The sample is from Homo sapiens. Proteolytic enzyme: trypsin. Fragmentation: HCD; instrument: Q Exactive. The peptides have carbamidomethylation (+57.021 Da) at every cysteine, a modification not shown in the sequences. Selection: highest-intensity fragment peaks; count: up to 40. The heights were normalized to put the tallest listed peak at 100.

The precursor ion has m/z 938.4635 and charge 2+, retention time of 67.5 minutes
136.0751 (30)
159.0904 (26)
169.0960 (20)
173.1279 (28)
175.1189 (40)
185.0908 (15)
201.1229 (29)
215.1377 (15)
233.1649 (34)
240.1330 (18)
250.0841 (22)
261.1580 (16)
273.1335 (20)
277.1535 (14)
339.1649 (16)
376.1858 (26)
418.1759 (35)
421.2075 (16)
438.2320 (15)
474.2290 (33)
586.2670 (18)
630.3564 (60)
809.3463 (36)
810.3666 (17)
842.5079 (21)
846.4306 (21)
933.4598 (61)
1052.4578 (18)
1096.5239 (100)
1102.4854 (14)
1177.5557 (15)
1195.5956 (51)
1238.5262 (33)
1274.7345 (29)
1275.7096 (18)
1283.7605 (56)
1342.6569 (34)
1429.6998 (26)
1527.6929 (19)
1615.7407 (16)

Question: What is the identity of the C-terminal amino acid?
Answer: R (arginine).

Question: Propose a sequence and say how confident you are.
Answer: FLDASFVYSSEPSLASR, near certain

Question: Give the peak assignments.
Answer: y10 at 1096.5239; y9 at 933.4598; y6 at 630.3564; y11 at 1195.5956; y1 at 175.1189; a2 at 233.1649; y12 at 1342.6569; imm. Y at 136.0751; SL internal at 201.1229; SL-CO internal at 173.1279; y13 at 1429.6998; b3 at 376.1858; y8 at 846.4306; b2 at 261.1580; y15 at 1615.7407; PS internal at 185.0908

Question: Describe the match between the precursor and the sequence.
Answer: Against the calculated m/z of 938.4598, the error is +3.9 ppm.

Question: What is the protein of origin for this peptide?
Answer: Lactoperoxidase (LPO, P22079), residues 303 to 319.

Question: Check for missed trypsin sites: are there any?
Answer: Zero.

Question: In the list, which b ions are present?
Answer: b2 and b3.